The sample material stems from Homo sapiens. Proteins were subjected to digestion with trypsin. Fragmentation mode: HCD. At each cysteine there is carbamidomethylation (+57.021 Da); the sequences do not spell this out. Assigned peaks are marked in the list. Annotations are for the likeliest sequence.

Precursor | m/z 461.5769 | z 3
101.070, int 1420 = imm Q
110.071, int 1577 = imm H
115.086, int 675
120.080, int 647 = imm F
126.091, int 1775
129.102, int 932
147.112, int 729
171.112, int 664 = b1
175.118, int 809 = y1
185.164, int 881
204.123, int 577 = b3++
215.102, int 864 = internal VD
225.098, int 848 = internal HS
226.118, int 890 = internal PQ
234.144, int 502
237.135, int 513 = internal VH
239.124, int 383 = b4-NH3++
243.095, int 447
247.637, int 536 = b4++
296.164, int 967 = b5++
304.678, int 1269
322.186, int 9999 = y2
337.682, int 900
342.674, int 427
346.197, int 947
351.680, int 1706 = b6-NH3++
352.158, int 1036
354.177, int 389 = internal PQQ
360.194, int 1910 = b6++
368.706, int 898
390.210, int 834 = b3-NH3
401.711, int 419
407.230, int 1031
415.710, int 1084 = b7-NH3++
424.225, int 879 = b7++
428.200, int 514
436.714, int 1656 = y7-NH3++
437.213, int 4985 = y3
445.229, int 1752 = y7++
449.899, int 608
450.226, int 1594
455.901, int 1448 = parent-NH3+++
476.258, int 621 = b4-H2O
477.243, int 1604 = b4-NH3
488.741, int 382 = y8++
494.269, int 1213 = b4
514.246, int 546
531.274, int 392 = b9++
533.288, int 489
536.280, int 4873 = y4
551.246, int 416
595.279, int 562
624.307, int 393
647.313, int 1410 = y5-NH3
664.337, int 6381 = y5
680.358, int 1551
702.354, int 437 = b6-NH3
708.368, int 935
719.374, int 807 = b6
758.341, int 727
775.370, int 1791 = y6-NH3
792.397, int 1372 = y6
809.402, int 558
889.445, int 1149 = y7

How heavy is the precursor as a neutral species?
Take the m/z, subtract 1.00728, multiply what remains by 3, and you get 1381.709 Da.

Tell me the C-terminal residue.
Arginine [R].

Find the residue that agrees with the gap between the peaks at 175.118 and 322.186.
The difference is 147.068, which corresponds to phenylalanine (F), residue mass 147.068.

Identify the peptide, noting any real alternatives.
[Acetyl]-KVHSPQQVDFR, confident, 99%

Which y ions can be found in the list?
y1, y2, y3, y4, y5, y6, y7 and y8.

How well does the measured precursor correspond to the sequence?
The error is -1.0 ppm, given a calculated m/z of 461.5774.

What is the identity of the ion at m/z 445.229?
Ion: y7++. m/z: 445.229. Corresponds to the last 7 residues (PQQVDFR), charge 2+.

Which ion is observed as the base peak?
You are looking at y2 at m/z 322.186, which corresponds to the last 2 residues (FR), charge 1+.